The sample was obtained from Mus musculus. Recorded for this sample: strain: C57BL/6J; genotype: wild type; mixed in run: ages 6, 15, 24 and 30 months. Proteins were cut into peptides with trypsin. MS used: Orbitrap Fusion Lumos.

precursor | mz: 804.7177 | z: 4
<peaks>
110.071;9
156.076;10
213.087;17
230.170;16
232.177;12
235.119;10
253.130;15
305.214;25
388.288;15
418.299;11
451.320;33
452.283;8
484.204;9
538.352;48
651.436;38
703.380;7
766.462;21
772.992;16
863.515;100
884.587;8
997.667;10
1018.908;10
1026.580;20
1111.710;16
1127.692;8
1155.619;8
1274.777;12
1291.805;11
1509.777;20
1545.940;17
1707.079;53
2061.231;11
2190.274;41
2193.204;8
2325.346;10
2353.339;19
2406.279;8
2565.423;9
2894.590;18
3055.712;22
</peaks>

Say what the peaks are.
451.320 -> y1 | 538.352 -> y2 | 651.436 -> y3 | 766.462 -> y4 | 863.515 -> y5 | 1026.580 -> y6 | 1155.619 -> y7 | 1509.777 -> y10 | 452.283 -> b1 | 884.587 -> b2 | 997.667 -> b3 | 1111.710 -> b4 | 1274.777 -> b5 | 1707.079 -> b6 | 2061.231 -> b9 | 2190.274 -> b10 | 2353.339 -> b11 | 2565.423 -> b13 | 2325.346 -> a11 | 213.087 -> PD internal | 484.204 -> PQEE internal | 305.214 -> intact tag

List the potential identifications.
  (tmtpro)-FK(tmtpro)LNYK(tmtpro)PQEEYPDLSK(tmtpro) - confident

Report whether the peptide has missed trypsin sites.
The enzyme failed to cut after K2, giving a count of 1.

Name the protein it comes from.
Creatine kinase M-type (Ckm, P07310), residues 10 to 25.